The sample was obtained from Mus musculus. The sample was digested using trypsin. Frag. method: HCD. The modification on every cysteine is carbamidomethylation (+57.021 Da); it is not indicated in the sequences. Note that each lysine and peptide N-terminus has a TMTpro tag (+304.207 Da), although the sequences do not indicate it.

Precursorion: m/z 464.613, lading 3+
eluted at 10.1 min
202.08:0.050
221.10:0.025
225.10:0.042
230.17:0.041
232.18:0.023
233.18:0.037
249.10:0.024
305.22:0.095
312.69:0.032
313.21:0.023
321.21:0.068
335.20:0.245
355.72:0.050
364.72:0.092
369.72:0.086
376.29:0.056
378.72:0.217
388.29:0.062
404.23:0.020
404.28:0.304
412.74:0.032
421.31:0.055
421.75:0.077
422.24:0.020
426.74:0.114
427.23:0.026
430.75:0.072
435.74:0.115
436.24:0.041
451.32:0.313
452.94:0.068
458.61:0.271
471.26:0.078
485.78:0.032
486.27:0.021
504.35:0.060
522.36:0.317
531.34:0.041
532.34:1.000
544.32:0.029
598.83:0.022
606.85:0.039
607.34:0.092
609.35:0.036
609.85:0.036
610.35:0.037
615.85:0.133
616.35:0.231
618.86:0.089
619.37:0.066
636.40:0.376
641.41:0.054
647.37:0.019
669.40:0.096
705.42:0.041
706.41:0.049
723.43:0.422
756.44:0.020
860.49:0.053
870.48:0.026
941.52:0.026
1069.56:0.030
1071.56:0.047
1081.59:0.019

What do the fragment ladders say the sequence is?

The 3+ precursor ion, m/z 464.613, has neutral mass 1390.817 Da.

Reading the y ions from the C-terminus, with water plus a proton (19.018) as the start:
y1 451.32: +432.30 = K(+304.21)
y2 522.36: +71.04 = A
y3 636.40: +114.04 = N
y4 723.43: +87.03 = S
y5 860.49: +137.06 = H
From the last y ion to the intact peptide (MH+): 531.33 = possibly A + R, or L/I + N, or Q + V, after taking off the terminal +304.21 (order not shown)

b ions: N-terminus first, starting mass one proton (1.007):
b1 404.28: +403.27 = V with the terminal +304.21
b2 532.34: +128.06 = Q
b3 669.40: +137.06 = H
b4 756.44: +87.04 = S
b5 870.48: +114.04 = N
b6 941.52: +71.04 = A
Whole peptide (MH+, less water) minus the last b ion: 432.29 = K(+304.21)

matched_peptide = VQHSNAK; calculated_mass = 1390.818 Da.

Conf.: 0.99
Labelled peaks:
| m/z | ion |
|---|---|
| 202.08 | internal-SN |
| 225.10 | internal-HS |
| 305.22 | intact tag |
| 335.20 | b3^2+ |
| 369.72 | b4-H2O^2+ |
| 376.29 | a1 |
| 378.72 | b4^2+ |
| 404.28 | b1 |
| 421.75 | y5-H2O^2+ |
| 422.24 | y5-NH3^2+ |
| 426.74 | b5-H2O^2+ |
| 427.23 | b5-NH3^2+ |
| 430.75 | y5^2+ |
| 435.74 | b5^2+ |
| 451.32 | y1 |
| 458.61 | precursor-H2O^3+ |
| 471.26 | b6^2+ |
| 485.78 | y6-H2O^2+ |
| 486.27 | y6-NH3^2+ |
| 504.35 | a2 |
| 522.36 | y2 |
| 532.34 | b2 |
| 619.37 | y3-NH3 |
| 636.40 | y3 |
| 641.41 | a3 |
| 669.40 | b3 |
| 705.42 | y4-H2O |
| 706.41 | y4-NH3 |
| 723.43 | y4 |
| 756.44 | b4 |
| 860.49 | y5 |
| 870.48 | b5 |
| 941.52 | b6 |